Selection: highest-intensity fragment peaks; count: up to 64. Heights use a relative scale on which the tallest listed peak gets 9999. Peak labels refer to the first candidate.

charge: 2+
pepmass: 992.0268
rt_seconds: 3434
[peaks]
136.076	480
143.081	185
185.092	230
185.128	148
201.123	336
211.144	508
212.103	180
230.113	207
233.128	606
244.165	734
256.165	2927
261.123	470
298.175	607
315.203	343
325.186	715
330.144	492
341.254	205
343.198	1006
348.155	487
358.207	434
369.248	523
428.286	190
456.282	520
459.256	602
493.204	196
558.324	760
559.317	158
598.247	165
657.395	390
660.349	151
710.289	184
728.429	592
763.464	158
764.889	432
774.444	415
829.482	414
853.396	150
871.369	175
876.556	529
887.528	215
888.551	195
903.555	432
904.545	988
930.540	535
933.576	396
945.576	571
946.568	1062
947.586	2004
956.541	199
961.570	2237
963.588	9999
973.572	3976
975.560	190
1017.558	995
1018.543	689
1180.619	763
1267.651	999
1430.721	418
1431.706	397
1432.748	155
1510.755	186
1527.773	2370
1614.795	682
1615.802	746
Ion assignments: 244.165 y2 +PK, 358.207 y3 +N, 459.256 y4 +T, 558.324 y5 +V, 657.395 y6 +V, 728.429 y7 +A, 829.482 y8 +T, 1017.558 y10 +ST, 1180.619 y11 +Y, 1267.651 y12 +S, 1430.721 y13 +Y, 1527.773 y14 +P, 1614.795 y15 +S, 143.081 b2 +AA, 256.165 b3 +L, 369.248 b4 +L, 456.282 b5 +S, 1510.755 y14-NH3, 341.254 a4, 428.286 a5, 298.175 internal LSP, 330.144 internal SPY-H2O, 348.155 internal SPY, 598.247 internal PYSYS, 136.076 immonium Y, 1615.802 y15 13C
Proposed peptide: AALLSPYSYSTTAVVTNPK
Chance of being right: 99%
Next best: -
Modified residues: none | Elemental formula: C90H143N21O29 | Monoisotopic mass: 1982.0361 Da | Mass error: +1.5 ppm | Backbone bonds with an ion: 15 of 18 | From protein: Transthyretin (TTR, P02766) | Position in protein: 128-146

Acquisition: Source organism: Homo sapiens. Spectra were acquired by HCD fragmentation.